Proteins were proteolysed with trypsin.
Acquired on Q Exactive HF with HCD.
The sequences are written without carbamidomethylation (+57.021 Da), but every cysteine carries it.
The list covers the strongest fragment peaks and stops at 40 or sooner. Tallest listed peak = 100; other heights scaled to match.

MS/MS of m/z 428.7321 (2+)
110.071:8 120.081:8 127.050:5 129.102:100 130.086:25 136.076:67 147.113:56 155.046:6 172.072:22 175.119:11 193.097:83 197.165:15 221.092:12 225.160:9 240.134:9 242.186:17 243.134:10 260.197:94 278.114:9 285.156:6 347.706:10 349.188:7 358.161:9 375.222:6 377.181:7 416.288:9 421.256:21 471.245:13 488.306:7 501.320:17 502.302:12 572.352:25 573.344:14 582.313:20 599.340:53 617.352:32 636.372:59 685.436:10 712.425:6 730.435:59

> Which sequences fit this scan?
GYGYGVLK
Conf.: confident

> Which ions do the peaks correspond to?
y1-H2O (129.102) | y1-NH3 (130.086) | imm Y (136.076) | y1 (147.113) | a2 (193.097) | b2 (221.092) | y2-H2O (242.186) | y2 (260.197) | b3 (278.114) | internal-GYGV (377.181) | y4 (416.288) | y6 (636.372)

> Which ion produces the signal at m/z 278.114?
m/z 278.114 represents b3, namely the first 3 residues (GYG), charge 1+.